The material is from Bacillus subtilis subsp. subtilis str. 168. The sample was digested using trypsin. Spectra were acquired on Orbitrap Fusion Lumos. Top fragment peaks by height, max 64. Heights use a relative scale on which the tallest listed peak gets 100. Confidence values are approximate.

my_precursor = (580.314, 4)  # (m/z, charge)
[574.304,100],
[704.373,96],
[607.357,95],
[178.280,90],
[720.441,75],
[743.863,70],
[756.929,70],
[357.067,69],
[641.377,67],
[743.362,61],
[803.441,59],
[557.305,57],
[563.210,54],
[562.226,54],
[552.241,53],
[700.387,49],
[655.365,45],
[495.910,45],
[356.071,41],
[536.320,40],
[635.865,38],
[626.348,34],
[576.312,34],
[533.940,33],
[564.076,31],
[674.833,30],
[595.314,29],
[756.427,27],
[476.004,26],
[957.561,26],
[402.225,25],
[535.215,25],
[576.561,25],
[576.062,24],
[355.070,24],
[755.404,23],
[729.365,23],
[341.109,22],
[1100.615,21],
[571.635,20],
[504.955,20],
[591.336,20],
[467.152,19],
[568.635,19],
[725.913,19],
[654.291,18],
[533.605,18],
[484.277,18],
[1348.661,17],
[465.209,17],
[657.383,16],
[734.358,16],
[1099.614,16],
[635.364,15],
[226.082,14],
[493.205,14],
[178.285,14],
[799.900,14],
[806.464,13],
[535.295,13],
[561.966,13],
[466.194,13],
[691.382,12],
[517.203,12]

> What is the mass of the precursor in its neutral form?
The neutral mass is 2317.227 Da, from (m/z − 1.00728) × 4.

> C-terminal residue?
Arginine (R).

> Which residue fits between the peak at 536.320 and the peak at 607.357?
The observed gap, 71.037, agrees with the residue mass of alanine (A), 71.037.

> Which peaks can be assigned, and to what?
536.32	y4
607.36	y5 +A
720.44	y6 +L
657.38	y11^2
725.91	y12^2 +H
484.28	y12^3
626.35	y16^3
654.29	b6
1348.66	b12
674.83	b12^2
743.36	b13^2 +H
495.91	b13^3
799.90	b14^2 +L
533.61	b14^3
734.36	b13-H2O^2
576.06	precursor-NH3^4
533.94	b14^3 M+1
576.31	precursor-NH3^4 M+1
576.56	precursor-NH3^4 M+2
743.86	b13^2 M+1

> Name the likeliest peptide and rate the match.
(-17.03)-QAMKPDTIHTLEHLLAFTIR
Reliability: 0.99

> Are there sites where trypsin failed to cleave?
Zero.

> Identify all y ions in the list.
y4, y5, y6, y11, y12 and y16.

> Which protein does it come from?
S-ribosylhomocysteine lyase (luxS, O34667), residues 46 to 65.